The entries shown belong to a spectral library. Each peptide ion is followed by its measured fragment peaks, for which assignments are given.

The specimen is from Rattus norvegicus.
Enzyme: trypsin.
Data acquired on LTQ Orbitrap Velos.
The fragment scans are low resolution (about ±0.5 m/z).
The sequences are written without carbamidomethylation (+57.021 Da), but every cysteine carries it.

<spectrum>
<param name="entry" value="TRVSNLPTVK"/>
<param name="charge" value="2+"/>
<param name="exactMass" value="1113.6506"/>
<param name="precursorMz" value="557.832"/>
<m_z>175.2 214.1 225.2 246.3 270.1 271.3 272.2 281.1 347.4 357.4 399.2 400.2 412.3 419.3 426.3 428.3 440.5 444.4 452.3 470.9 476.2 484.6 486.8 522.2 523.4 528.5 533.1 536.1 536.8 539.4 540.4 541.5 546.0 549.0 549.9 587.4 589.2 600.3 645.4 670.3 671.4 672.3 714.5 725.5 729.5 733.8 758.3 769.7 772.5 787.5 826.5 842.8 851.5 857.7 863.8 869.5 870.6 871.6 960.5 967.5 968.5 969.3 970.7 1056.5</m_z>
<ab>5 4 4 4 11 6 4 4 5 4 35 11 4 4 6 4 5 10 5 6 12 11 7 4 5 4 19 35 9 19 26 5 6 100 25 5 4 4 4 18 38 8 10 7 6 13 8 4 9 5 4 6 20 6 4 18 6 7 4 5 11 7 9 4</ab>
<ion>"" "" "" "y2" "" "" "" "" "y3" "" "" "" "" "" "" "" "" "y4 or b4" "" "" "" "" "" "" "" "" "" "" "" "y5-H2O" "b5-H2O or y5-NH3" "" "" "prec-H2O++" "" "" "" "" "" "" "y6" "y6 M+1" "" "" "" "" "y7" "" "" "" "" "" "b8-H2O" "" "" "b8" "b8 M+1" "" "" "" "b9" "b9 M+1" "" ""</ion>
</spectrum>
Est. probability: 0.98

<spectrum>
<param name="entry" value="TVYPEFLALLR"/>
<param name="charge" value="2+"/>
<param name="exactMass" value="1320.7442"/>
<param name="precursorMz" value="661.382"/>
<m_z>201.1 268.2 319.2 364.2 365.3 390.3 427.2 430.2 448.3 459.4 473.7 480.1 499.5 523.3 526.6 546.8 553.4 561.5 563.0 585.4 590.2 602.3 611.1 618.3 640.9 643.5 644.3 691.0 719.5 723.0 726.3 727.6 732.7 737.4 738.7 762.2 778.5 798.4 805.5 812.7 819.5 827.5 833.5 850.5 875.6 883.0 885.3 895.5 912.5 921.5 948.4 958.6 959.6 980.4 1052.3 1121.6 1122.6</m_z>
<ab>4 1 3 6 2 1 2 2 2 3 3 9 1 1 2 9 3 100 4 3 2 11 2 2 8 7 4 14 1 10 13 8 2 2 1 13 1 3 10 3 2 3 3 4 1 11 10 1 5 3 2 47 22 1 2 25 18</ab>
<ion>"b2" "" "" "b3" "b3 M+1" "" "" "" "" "" "" "y8++" "" "" "" "" "" "y9++" "" "y5" "b5" "" "" "" "" "" "" "" "" "" "" "" "" "b6" "" "" "" "" "" "" "" "" "b7-NH3" "b7" "" "" "" "" "" "b8" "" "y8" "y8 M+1" "" "" "y9" "y9 M+1"</ion>
</spectrum>
Est. probability: 0.99

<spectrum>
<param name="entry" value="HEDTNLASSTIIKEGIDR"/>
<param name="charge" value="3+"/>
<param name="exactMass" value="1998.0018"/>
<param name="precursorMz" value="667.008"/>
<m_z>300.6 331.1 350.4 382.2 434.9 460.2 472.3 484.3 487.3 500.1 544.8 546.7 548.4 566.6 577.3 580.5 589.3 590.7 593.3 600.4 610.6 611.6 635.4 642.9 650.0 651.1 652.6 655.3 658.4 702.7 703.5 711.6 717.7 725.4 751.0 756.7 765.5 769.3 770.8 798.6 800.4 802.1 810.5 815.4 823.1 828.3 830.6 831.7 832.9 847.9 867.4 868.1 869.3 888.9 913.9 931.6 932.4 945.6 973.4 1056.6 1115.6 1123.4 1302.5 1385.6</m_z>
<ab>14 13 29 14 28 25 15 17 38 16 25 16 20 31 23 15 28 14 24 20 88 32 37 31 24 30 24 34 14 19 14 20 13 16 18 18 23 30 26 24 15 20 16 24 28 19 41 27 17 15 84 18 18 18 14 100 19 17 18 19 13 22 18 14</ab>
<ion>"" "" "" "b3" "b8++" "y4" "y8++" "" "" "" "" "" "" "y10++" "" "" "y5" "" "" "" "" "" "" "" "" "" "" "" "" "" "" "" "" "" "" "" "" "" "b14++" "" "" "" "" "" "" "" "y7" "y7 M+1" "" "" "y16++" "" "" "" "" "y17++" "" "" "" "b10" "" "" "" ""</ion>
</spectrum>
Est. probability: 0.99